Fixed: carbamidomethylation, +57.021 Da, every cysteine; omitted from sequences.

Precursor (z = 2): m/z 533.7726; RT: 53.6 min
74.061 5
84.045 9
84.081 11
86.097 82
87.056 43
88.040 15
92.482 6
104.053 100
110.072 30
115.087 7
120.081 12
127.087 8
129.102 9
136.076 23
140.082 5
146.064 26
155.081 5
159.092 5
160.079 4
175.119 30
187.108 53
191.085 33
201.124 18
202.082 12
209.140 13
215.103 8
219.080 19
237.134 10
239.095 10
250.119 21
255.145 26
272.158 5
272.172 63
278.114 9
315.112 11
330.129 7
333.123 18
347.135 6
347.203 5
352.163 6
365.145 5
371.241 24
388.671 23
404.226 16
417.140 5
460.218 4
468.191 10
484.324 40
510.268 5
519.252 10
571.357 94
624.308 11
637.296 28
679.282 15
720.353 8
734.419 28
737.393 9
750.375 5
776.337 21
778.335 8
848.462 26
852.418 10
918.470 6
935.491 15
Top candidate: MSNYSLVPR
ID confidence: almost certain, 99%
Modifications: none
Chemical formula: C46H75N13O14S
Calculated mass: 1065.5277 Da
Error: +2.7 ppm
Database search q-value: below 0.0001
Neutral mass: 1065.531 Da
Residues whose order the peaks leave open: none
What each peak is: 86.097 = imm(L/I), 87.056 = imm(N), 104.053 = imm(M), 136.076 = imm(Y), 175.119 = y(1), 191.085 = a(2), 201.124 = int SL, 202.082 = int SN, 219.080 = b(2), 250.119 = int NY-CO, 255.145 = y(2)-NH3, 272.172 = y(2), 278.114 = int NY, 315.112 = b(3)-H2O, 333.123 = b(3), 347.135 = int SNY-H2O, 365.145 = int SNY, 371.241 = y(3), 484.324 = y(4), 571.357 = y(5), 679.282 = b(6)-NH3, 734.419 = y(6), 848.462 = y(7), 918.470 = y(8)-NH3, 935.491 = y(8)
Likely co-fragmented peptide: HVDIGDLAPCDTQR (3+, m/z 532.92): 237.134 = b(2), 352.163 = b(3), 404.226 = y(3), 519.252 = y(4), 637.296 = b(6), 750.375 = b(7), 776.337 = y(6)

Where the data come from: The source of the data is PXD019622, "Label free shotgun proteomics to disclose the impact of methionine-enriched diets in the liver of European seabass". Taxon: Dicentrarchus labrax. The sample: material: liver; time: 85 days of feeding. Digestion of the proteins employed trypsin. Instrument for these spectra: Q Exactive.